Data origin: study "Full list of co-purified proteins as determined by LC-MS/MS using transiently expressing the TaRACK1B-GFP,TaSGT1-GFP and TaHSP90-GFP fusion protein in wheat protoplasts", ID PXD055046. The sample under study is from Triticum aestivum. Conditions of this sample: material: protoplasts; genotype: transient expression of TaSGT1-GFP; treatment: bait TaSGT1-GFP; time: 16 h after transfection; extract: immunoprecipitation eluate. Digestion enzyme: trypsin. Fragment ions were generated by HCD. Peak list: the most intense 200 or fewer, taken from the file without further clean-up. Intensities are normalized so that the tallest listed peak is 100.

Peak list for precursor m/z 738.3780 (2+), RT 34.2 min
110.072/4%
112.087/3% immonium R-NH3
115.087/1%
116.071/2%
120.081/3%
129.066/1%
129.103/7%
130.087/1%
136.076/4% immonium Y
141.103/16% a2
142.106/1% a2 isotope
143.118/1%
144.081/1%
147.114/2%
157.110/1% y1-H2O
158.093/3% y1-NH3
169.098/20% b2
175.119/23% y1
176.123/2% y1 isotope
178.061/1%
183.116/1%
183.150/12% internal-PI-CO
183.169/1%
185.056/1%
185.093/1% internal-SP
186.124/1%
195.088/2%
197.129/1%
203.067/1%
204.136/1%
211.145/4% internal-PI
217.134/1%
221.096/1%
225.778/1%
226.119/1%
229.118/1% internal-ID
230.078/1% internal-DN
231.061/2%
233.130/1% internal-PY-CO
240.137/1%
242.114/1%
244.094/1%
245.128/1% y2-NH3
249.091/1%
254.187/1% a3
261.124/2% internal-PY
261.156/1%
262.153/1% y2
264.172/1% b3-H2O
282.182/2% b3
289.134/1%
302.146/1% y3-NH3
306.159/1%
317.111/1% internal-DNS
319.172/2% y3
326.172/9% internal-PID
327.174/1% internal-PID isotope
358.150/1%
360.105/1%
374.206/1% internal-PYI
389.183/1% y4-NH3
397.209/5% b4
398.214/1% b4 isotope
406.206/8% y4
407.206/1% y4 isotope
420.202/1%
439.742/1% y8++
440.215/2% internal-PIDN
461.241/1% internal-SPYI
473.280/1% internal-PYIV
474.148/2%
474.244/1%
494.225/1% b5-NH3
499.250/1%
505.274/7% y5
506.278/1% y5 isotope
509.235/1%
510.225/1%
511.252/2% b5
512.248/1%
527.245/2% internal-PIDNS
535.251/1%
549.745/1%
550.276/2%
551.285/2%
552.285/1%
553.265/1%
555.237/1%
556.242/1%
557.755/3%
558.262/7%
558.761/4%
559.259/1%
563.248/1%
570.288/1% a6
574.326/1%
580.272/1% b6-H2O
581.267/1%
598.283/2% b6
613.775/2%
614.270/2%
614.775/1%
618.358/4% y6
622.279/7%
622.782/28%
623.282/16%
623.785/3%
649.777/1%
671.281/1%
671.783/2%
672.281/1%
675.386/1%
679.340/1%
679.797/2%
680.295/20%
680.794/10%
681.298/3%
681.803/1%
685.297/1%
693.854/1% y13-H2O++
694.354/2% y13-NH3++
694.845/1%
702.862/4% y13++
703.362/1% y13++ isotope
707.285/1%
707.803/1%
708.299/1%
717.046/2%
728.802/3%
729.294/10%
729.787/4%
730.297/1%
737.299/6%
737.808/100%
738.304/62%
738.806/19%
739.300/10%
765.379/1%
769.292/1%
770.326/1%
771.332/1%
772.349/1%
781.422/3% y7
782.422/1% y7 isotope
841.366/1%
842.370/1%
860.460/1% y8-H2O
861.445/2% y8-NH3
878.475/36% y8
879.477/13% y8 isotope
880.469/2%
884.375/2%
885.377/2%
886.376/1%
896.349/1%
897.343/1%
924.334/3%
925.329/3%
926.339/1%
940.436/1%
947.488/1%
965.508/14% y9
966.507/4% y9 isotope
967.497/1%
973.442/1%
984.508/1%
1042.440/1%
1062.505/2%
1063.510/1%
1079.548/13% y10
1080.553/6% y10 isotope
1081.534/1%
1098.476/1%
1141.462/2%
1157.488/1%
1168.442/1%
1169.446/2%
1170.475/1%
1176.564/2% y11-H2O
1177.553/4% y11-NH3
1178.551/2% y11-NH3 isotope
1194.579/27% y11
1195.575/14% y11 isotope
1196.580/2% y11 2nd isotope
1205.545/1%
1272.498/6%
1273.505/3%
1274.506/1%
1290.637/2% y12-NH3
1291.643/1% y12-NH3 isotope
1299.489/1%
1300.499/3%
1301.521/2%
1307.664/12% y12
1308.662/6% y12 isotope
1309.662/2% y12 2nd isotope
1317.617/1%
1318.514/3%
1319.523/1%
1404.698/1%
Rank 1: APIDNSPYIVSGSR
Confidence in the match: confident, 99%
Mods: none
Elemental formula: C64H102N18O22
Calculated mass: 1474.7416 Da
Cleavages seen: 13 of 13
Observed mass: 1474.741 Da
Specificity: one end was not made by the enzyme
Stretches of unproven order: none